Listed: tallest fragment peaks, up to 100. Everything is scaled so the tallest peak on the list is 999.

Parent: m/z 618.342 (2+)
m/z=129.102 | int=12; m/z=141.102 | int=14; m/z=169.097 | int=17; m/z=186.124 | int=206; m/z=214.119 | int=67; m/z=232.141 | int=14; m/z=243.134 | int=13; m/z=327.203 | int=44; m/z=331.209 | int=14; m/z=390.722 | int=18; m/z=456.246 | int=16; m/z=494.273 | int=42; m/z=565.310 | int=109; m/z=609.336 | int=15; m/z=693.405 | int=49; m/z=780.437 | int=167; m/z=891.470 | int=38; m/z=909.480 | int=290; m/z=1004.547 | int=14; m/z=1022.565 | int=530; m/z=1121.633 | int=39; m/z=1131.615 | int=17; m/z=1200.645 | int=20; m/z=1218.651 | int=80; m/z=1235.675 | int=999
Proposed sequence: NVIESKAYVGR
Reliability: 0.99
Close rivals: none in contention
Formula: C54H90N16O17
Calculated monoisotopic mass: 1234.6670 Da
Share of listed intensity explained: 94%
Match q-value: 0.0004
Organism: Homo sapiens
Measured neutral mass: 1234.669 Da
Order not fixed by the main ion series: G10-R11
Assigned peaks:
186.12: a2+
214.12: b2+
232.14: y2+
243.13: int(IE)
327.20: b3+
331.21: y3+
390.72: y7++
456.25: b4+
494.27: y4+
565.31: y5+
609.34: precursor-H2O++
693.41: y6+
780.44: y7+
891.47: y8-H2O+
909.48: y8+
1004.55: b9+
1022.57: y9+
1121.63: y10+
1235.68: precursor+

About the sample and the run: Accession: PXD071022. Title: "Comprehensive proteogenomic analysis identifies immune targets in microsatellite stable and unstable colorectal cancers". In terms of species, the sample is from Homo sapiens. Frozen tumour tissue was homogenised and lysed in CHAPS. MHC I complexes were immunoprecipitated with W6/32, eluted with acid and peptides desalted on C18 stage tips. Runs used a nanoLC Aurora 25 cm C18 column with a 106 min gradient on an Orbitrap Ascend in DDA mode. Recorded for this sample: material: primary tumor tissue (colon); clinical group: colorectal adenocarcinoma; extract: HLA class I peptides (W6/32 immunoprecipitation). Enzyme field: none; sample not digested. For these measurements the instrument was Orbitrap Ascend.